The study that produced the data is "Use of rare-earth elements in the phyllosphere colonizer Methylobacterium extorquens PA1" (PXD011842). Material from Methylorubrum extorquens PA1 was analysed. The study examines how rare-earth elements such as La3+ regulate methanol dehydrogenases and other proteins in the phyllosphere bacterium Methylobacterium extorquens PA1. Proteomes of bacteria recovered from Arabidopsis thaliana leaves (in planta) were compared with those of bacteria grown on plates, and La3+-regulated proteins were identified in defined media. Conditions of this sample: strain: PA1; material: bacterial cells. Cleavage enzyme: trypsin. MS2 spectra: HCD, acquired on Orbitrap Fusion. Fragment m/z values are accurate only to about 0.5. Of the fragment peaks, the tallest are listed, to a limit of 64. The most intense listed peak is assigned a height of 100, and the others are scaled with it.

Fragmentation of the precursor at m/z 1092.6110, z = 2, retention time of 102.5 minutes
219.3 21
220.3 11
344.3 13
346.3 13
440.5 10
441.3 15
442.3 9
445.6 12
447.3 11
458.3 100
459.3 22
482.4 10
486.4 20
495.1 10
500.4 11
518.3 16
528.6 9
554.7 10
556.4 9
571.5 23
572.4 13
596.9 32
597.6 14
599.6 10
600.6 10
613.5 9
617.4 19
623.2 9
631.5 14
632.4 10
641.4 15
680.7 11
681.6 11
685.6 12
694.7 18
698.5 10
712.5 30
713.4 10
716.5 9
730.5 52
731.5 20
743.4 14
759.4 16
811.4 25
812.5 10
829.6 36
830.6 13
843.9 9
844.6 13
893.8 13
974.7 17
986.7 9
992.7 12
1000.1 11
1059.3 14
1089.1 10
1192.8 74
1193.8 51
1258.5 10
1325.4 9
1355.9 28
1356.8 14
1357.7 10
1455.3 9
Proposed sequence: VATTLMLVYPPGIGTVLPGER
Match confidence: 90%
Modifications: none
Chemical formula: C100H166N24O28S
Error: +2.3 ppm
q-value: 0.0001
Protein: Amino acid decarboxylase (BK022_18620, A0A1S1P1F1)
Location: 708-728
Organism: Methylorubrum extorquens
Measured neutral mass: 2183.207 Da
Order not shown by the fragments: V1-L5, P10-V16, P18-R21
Fragment assignments: 441.3 (y4-NH3), 458.3 (y4), 459.3 (y4 M+1), 486.4 (b5), 571.5 (y5), 596.9 (y12(2+)), 617.4 (b6), 712.5 (b7-H2O), 713.4 (b7-H2O M+1), 730.5 (b7), 731.5 (b7 M+1), 811.4 (y8-NH3 or b8-H2O), 829.6 (b8), 830.6 (b8 M+1), 974.7 (b9-H2O), 992.7 (b9), 1192.8 (y12), 1193.8 (y12 M+1), 1355.9 (y13)